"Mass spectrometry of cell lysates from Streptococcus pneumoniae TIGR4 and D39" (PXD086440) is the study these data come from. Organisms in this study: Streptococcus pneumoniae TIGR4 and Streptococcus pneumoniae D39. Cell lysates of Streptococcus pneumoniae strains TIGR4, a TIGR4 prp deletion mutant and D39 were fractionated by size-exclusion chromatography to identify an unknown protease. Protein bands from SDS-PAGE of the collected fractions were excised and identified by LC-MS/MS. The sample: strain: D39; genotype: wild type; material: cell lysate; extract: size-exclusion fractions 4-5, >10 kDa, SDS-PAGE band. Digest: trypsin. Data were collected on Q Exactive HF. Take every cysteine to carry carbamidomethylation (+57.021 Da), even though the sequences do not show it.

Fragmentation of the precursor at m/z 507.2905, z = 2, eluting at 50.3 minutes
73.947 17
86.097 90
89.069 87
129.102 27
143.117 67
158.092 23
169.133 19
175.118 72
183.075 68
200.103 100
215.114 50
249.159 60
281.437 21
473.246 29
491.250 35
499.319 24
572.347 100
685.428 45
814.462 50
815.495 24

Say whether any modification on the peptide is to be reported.
No modifications to list.

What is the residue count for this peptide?
Its length is 9 residues.

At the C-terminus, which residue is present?
Residue: arginine (R).

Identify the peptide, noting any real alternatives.
- AQELGIQVR	very high

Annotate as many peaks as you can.
m/z 86.097: Imm-L/I
m/z 158.092: y1-NH3
m/z 175.118: y1
m/z 183.075: b2-NH3
m/z 200.103: b2
m/z 572.347: y5
m/z 685.428: y6
m/z 814.462: y7

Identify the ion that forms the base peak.
The m/z 200.103 peak is b2, meaning the first 2 residues (AQ), charge 1+.

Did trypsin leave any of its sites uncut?
No missed sites.